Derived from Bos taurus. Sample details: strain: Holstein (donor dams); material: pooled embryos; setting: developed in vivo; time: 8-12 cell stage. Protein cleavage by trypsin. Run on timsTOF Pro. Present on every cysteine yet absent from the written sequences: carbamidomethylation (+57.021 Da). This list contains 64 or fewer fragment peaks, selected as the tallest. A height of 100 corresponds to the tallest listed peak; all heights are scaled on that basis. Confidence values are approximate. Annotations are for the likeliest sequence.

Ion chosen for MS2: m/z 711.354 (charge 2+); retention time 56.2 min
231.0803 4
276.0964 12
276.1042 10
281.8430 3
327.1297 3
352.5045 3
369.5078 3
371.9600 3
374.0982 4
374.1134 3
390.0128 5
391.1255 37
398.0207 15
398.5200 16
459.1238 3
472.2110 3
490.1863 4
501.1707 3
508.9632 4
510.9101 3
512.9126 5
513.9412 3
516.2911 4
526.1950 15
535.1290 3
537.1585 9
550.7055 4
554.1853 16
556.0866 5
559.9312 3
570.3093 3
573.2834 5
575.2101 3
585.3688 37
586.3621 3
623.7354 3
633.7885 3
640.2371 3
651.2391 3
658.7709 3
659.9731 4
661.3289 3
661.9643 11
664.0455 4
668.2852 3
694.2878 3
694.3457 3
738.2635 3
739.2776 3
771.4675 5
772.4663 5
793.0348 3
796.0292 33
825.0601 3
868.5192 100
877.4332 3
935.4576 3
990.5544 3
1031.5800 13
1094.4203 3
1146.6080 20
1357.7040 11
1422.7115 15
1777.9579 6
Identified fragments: y5 = 585.37; y7 +SV = 771.47; y8 +P = 868.52; y9 +Y = 1031.58; y9++ = 516.29; y10 +D = 1146.61; b2 +M[Oxidation]Q = 276.10; b3 +D = 391.13; b4 +Y = 554.19; b5 +P = 651.24; b3-CH4SO = 327.13; b3-NH3 = 374.10; b4-CH4SO = 490.19; b4-NH3 = 537.16; a4 = 526.20
Proposed peptide: M[Oxidation]QDYPSVPTLVR
Probability correct: 99%
Next best: nothing close
Mods: oxidation on M1
Chemical formula: C62H100N16O20S
Theoretical neutral mass: 1420.7021 Da
Explained intensity: 52%
Taxon: Bos taurus
Measured neutral mass: 1420.693 Da
Order taken from the database: M1-Q2, S6-V7, P8-R12